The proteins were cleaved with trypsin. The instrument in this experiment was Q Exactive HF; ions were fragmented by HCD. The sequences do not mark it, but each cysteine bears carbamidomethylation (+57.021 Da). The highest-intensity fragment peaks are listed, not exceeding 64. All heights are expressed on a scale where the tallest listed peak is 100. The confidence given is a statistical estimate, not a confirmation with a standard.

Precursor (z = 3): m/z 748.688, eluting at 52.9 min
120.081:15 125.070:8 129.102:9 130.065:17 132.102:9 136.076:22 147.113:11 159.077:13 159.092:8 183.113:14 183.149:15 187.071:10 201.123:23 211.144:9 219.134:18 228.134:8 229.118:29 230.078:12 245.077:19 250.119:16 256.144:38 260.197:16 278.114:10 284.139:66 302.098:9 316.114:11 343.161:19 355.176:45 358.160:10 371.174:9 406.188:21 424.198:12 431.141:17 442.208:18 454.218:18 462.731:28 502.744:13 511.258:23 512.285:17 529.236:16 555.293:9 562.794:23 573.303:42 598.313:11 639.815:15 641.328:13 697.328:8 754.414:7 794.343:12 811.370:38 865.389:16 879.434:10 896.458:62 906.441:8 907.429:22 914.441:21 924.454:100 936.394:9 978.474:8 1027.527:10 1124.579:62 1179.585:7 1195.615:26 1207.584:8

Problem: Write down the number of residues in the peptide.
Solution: Length: 19 residues.

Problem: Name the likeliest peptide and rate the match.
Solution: LDNYDADEIAPLCIEHDLK - confident

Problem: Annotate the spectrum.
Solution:
- 147.113: y1
- 260.197: y2
- 512.285: y4
- 641.328: y5
- 754.414: y6
- 914.441: y7
- 1027.527: y8
- 1124.579: y9
- 562.794: y9²⁺
- 1195.615: y10
- 598.313: y10²⁺
- 229.118: b2
- 343.161: b3
- 129.102: y1-H2O
- 201.123: a2
- 302.098: int(DAD)
- 316.114: int(ADE)
- 358.160: int(DEI)
- 371.174: int(PLC)
- 431.141: int(DADE)
- 136.076: imm Y

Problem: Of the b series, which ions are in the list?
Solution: b2 and b3.

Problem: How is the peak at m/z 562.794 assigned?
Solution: That peak, m/z 562.794, is y9²⁺: the last 9 residues (PLCIEHDLK), charge 2+.

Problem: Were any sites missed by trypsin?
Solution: None.

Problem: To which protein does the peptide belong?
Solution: Clathrin heavy chain (CHC1, P22137), residues 1053 to 1071.